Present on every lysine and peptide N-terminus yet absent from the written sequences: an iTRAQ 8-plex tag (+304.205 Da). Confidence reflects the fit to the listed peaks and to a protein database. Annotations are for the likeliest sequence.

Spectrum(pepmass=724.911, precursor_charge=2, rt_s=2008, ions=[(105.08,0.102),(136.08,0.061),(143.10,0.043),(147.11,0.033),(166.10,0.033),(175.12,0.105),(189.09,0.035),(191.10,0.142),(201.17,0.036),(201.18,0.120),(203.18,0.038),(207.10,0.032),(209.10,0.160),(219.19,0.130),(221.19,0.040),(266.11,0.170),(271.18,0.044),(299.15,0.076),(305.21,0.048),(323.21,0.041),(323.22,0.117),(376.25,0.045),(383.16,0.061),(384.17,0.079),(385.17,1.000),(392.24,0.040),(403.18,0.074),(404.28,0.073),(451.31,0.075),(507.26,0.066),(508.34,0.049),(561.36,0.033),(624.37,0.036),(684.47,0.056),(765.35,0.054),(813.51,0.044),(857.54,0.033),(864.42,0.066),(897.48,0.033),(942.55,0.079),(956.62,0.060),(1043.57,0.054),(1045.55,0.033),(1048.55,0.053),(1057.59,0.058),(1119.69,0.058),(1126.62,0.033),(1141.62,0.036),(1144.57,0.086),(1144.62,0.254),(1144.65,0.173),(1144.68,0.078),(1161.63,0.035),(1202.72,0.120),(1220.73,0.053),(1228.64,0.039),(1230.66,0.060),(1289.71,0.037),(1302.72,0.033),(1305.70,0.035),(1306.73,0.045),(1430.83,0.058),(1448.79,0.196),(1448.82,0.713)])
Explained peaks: y1 at 175.12, y6 at 684.47, y7 at 813.51, y8 at 942.55, y9 at 1057.59, b1 at 392.24, b2 at 507.26, b4 at 765.35, b5 at 864.42, b7 at 1048.55, b8 at 1161.63, y2-NH3 at 271.18, prec at 1448.82, tag ion at 305.21
Shortlist:
1) SDEEVLALIR (90%)
Elemental formula: C56[13C]7H109N16[15N]O21; Theoretical neutral mass: 1447.8189 Da; Explained intensity: 24%; Cleavages seen: 8 of 9; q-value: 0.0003; Protein: Methylmalonyl-CoA carboxyltransferase (TEU_04755, A0A097QT96); Residues: 233-242; Species: Thermococcus eurythermalis; Precursor neutral mass: 1447.807 Da

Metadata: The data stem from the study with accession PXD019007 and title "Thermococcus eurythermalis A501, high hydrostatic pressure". The sample derives from Thermococcus eurythermalis. Cells lysed in urea/thiourea/CHAPS, reduced, alkylated, acetone precipitated, trypsin digested, 8-plex iTRAQ labelled, pooled, SCX fractionated into 20 fractions; nano-LC C18 35 min gradient, TripleTOF 5600 IDA. Conditions of this sample: strain: A501; material: cells; medium: Thermococcales rich medium; genome: CP008887-CP008888. Proteolysis: trypsin. Mass spectrometer: TripleTOF 5600.